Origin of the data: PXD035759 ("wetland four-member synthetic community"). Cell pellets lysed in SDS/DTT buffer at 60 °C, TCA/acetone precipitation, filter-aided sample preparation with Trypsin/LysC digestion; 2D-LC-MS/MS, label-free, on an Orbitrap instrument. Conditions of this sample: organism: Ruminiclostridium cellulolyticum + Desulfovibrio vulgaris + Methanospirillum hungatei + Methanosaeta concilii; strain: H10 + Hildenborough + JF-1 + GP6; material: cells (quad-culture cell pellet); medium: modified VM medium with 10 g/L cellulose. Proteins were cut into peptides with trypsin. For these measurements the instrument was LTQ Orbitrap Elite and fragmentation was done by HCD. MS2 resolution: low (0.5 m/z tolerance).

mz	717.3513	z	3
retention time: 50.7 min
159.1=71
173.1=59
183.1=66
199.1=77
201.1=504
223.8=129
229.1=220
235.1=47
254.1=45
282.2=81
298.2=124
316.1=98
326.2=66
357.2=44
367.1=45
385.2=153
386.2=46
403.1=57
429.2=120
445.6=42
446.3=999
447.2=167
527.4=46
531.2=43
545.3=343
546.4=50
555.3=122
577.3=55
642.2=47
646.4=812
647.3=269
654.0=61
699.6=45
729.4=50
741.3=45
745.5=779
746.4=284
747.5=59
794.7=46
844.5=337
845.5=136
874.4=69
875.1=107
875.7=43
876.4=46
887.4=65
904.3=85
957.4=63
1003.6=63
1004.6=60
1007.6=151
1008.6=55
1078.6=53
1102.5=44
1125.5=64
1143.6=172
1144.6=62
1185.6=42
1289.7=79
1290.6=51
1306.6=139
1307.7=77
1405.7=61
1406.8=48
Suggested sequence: N[+0.9840]LSSPIDNDWYVVTVPSSR
Match probability: 98%
Modified residues: deamidation on N1; Formula: C95H144N24O33; Error: -0.3 ppm; Explained intensity: 78%; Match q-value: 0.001; Taxon: Ruminiclostridium cellulolyticum; Order taken from the database: N1-L2, P5-D9, P16-R19
Identified fragments: {"159.1": "Imm-W", "201.1": "a2", "223.8": "y4^2", "229.1": "b2", "298.2": "b3-H2O", "316.1": "b3", "385.2": "b4-H2O", "403.1": "b4", "429.2": "y4-NH3", "446.3": "y4", "447.2": "y4 isotope", "527.4": "y5-H2O", "545.3": "y5", "546.4": "y5 isotope", "646.4": "y6", "647.3": "y6 isotope", "654.0": "b11^2", "745.5": "y7", "746.4": "y7 isotope", "844.5": "y8", "845.5": "y8 isotope", "874.4": "y15^2", "957.4": "b9", "1007.6": "y9", "1008.6": "y9 isotope", "1125.5": "b10-H2O", "1143.6": "b10", "1144.6": "b10 isotope", "1306.6": "b11", "1307.7": "b11 isotope", "1405.7": "b12", "1406.8": "b12 isotope"}